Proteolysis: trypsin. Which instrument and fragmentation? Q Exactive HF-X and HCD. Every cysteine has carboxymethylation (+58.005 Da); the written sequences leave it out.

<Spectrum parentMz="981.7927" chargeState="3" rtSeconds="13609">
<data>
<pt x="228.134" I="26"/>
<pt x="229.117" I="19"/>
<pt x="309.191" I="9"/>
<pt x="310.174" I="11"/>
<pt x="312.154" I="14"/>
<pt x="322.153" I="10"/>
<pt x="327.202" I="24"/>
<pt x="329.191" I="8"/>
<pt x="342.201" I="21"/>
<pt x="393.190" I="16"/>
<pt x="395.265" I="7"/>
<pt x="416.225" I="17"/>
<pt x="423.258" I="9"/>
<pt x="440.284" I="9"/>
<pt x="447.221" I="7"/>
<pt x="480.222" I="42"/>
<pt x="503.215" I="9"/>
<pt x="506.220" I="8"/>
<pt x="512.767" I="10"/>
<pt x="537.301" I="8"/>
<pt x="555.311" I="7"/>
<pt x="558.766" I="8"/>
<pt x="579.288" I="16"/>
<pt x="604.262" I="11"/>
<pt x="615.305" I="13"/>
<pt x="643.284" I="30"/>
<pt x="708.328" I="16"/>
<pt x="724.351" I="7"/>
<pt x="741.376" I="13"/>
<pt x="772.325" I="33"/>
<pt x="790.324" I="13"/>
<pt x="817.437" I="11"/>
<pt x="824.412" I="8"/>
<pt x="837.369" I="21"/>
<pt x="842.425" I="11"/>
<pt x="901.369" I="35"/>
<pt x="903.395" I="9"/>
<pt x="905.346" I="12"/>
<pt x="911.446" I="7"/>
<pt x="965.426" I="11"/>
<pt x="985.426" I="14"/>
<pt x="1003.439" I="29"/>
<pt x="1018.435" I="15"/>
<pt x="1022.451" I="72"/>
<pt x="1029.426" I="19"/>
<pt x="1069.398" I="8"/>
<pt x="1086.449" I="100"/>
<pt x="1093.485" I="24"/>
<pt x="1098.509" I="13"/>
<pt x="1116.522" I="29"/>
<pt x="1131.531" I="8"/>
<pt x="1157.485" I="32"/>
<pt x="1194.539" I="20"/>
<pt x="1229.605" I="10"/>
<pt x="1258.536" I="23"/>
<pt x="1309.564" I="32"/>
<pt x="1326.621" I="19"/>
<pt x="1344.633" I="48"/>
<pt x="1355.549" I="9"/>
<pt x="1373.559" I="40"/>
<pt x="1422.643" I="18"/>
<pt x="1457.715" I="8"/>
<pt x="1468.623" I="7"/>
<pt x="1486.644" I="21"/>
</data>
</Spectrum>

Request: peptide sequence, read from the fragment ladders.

Converting the precursor at m/z 981.7927 (3+) to neutral mass gives 2942.356 Da.

For the y series, read from the C-terminus and start from water plus a proton (19.018):
y2 322.153: +303.135 = possibly M(+15.99) + R
y3 393.190: +71.037 = A
y4 480.222: +87.032 = S
y5 643.284: +163.062 = Y
y6 772.325: +129.041 = E
y7 901.369: +129.044 = E
y8 1029.426: +128.057 = Q
y9 1086.449: +57.023 = G
y10 1157.485: +71.036 = A
y11 1258.536: +101.051 = T
y12 1373.559: +115.023 = D
y13 1486.644: +113.085 = L/I
Going from the last y ion to the whole peptide (MH+): 1456.72 = a stretch that the mass alone does not identify

Stepping through the b ions from the N-terminus, beginning from a proton (1.007):
b2 228.134: +227.127 = possibly A + R, or L/I + N, or Q + V
b3 327.202: +99.068 = V
b4 440.284: +113.082 = L/I
b5 555.311: +115.027 = D
b 741.376: +186.065 = possibly W, or A + D, or E + G
b 842.425: +101.049 = T
b 1003.439: +161.014 = C(+58.01)
b 1116.522: +113.083 = L/I
b 1229.605: +113.083 = L/I
b 1344.633: +115.028 = D
b 1457.715: +113.082 = L/I

These steps get as far as [227.127]VLD[186.065]TCLLDLLDTAGQEEYSA[303.135], leaving the gaps open. Leu and Ile weigh the same, so both are written L.

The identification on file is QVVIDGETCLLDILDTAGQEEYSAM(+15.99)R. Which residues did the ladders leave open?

The gap of 227.127 is QV, calculated 227.127.
The gap of 186.065 is GE, calculated 186.064.
The gap of 303.135 is M(+15.99)R, calculated 303.137.
Whole peptide: calculated 2942.353 Da, measured 2942.356.

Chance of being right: 99%
Peak identities:
y2 322.153
y3 393.190
y4 480.222
y5 643.284
y6 772.325
y7 901.369
y8 1029.426
y9 1086.449
y10 1157.485
y11 1258.536
y12 1373.559
y13 1486.644
b2 228.134
b3 327.202
b4 440.284
b5 555.311
b7 741.376
b8 842.425
b9 1003.439
b10 1116.522
b11 1229.605
b12 1344.633
b13 1457.715
y3-CH4SO 329.191
y4-CH4SO 416.225
y5-CH4SO 579.288
y6-CH4SO 708.328
y7-CH4SO 837.369
y8-CH4SO 965.426
y9-CH4SO 1022.451
y11-CH4SO 1194.539
y12-CH4SO 1309.564
y12-H2O 1355.549
y13-CH4SO 1422.643
y13-H2O 1468.623
y19-NH3^2+ 1093.485
b3-H2O 309.191
b3-NH3 310.174
b4-NH3 423.258
b5-H2O 537.301
b7-NH3 724.351
b8-H2O 824.412
b9-H2O 985.426
b10-H2O 1098.509
b12-H2O 1326.621
int. ID 229.117
int. LLD 342.201
int. CLLD 503.215